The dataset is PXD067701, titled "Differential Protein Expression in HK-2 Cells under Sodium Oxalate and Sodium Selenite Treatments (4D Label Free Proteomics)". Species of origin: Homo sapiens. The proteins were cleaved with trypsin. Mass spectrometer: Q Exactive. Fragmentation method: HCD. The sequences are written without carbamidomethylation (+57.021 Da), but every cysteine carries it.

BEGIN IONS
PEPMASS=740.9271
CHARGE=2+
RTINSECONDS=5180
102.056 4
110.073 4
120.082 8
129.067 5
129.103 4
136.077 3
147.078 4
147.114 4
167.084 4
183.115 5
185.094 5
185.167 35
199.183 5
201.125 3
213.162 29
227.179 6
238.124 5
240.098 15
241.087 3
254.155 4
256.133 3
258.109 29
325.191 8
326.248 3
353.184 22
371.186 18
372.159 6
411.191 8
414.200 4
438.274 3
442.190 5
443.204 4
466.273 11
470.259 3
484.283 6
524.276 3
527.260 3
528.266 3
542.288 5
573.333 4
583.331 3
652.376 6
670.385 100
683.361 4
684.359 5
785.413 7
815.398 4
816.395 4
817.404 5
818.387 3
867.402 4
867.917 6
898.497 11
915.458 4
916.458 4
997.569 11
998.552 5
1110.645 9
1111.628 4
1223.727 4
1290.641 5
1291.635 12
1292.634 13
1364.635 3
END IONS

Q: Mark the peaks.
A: 102.056 -> a1; 129.103 -> y1-H2O; 147.114 -> y1; 185.167 -> internal LV-CO; 199.183 -> internal IL-CO; 213.162 -> internal LV; 227.179 -> internal IL; 240.098 -> b2-H2O; 241.087 -> b2-NH3; 258.109 -> b2; 326.248 -> internal ILV; 353.184 -> b3-H2O; 411.191 -> internal DPPT; 466.273 -> b4-H2O; 484.283 -> b4; 524.276 -> internal PPTDL; 573.333 -> y5; 652.376 -> y6-H2O; 670.385 -> y6; 785.413 -> y7; 898.497 -> y8; 997.569 -> y9; 1110.645 -> y10; 1223.727 -> y11

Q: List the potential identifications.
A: EQILVLDPPTDLK (prob. 99%)

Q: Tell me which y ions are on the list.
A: y1, y5, y6, y7, y8, y9, y10 and y11.

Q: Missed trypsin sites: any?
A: The peptide contains none.